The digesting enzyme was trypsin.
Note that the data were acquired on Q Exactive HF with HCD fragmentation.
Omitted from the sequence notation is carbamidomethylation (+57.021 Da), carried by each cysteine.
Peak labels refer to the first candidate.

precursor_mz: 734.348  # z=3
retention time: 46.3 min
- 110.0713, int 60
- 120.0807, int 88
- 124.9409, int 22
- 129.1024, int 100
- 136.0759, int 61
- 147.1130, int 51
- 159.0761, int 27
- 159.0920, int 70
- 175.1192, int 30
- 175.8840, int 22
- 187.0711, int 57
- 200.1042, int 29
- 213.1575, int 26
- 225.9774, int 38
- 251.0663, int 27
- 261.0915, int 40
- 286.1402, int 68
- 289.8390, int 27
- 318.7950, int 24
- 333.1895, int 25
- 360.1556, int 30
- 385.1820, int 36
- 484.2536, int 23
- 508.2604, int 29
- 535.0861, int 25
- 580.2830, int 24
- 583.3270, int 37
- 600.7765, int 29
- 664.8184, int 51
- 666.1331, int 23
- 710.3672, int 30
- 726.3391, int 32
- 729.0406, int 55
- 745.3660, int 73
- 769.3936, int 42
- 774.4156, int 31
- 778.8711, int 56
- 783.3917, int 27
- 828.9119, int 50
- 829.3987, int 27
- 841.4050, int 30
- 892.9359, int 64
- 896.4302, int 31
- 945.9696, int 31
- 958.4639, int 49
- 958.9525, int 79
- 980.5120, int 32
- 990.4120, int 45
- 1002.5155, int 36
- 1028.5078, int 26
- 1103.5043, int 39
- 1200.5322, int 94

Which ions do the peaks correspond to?
y1 at 147.1130 | y2 at 333.1895 | y5 at 745.3660 | y9 at 1200.5322 | y9^2 at 600.7765 | y10^2 at 664.8184 | y12^2 at 778.8711 | y14^2 at 892.9359 | y15^2 at 958.4639 | b2 at 187.0711 | b3 at 286.1402 | y1-18 at 129.1024 | b7-18 at 726.3391 | a2 at 159.0761 | imm. W at 159.0920

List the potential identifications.
GEVMEVVEKPENDPEWWK
How sure: 99%

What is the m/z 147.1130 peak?
Identity of m/z 147.1130: y1 - the last residue (K), charge 1+.